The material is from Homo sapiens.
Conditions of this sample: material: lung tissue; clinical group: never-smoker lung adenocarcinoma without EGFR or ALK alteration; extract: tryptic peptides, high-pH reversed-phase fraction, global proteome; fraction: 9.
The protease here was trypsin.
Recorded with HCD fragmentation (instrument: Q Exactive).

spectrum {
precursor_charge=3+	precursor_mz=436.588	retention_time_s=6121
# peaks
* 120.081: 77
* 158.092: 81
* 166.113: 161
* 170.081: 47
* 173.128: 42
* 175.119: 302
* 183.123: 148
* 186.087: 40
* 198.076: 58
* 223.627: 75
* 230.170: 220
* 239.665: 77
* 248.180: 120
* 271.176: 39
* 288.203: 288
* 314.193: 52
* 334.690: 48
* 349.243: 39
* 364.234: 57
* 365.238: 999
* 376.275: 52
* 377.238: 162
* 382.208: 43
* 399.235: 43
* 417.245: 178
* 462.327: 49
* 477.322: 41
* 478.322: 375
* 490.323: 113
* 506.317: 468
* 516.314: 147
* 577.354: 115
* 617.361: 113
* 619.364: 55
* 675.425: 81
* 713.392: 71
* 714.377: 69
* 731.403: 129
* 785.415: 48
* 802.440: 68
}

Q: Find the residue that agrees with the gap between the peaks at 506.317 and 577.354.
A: The observed gap, 71.037, agrees with the residue mass of alanine (A), 71.037.

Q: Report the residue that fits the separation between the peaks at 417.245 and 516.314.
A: The spacing comes out at 99.069. That corresponds to valine (V), residue mass 99.068.

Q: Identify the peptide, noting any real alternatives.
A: [TMT6plex]-YIANTVELR (confident, 99%)

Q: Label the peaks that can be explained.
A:
  365.238 a1
  506.317 b2
  478.322 a2
  175.119 y1
  288.203 y2
  230.170 tag ion
  417.245 y3
  516.314 y4
  731.403 y6
  577.354 b3
  617.361 y5
  158.092 y1-NH3
  713.392 y6-H2O
  714.377 y6-NH3
  802.440 y7
  785.415 y7-NH3
  399.235 y3-H2O
  186.087 internal AN
  271.176 y2-NH3

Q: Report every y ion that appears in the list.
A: y1, y2, y3, y4, y5, y6 and y7.

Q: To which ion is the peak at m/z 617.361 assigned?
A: The peak at m/z 617.361 belongs to y5, i.e. the last 5 residues (TVELR), charge 1+.

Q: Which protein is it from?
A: Dolichyl-diphosphooligosaccharide--protein glycosyltransferase subunit 2 (RPN2, P04844), residues 358 to 366.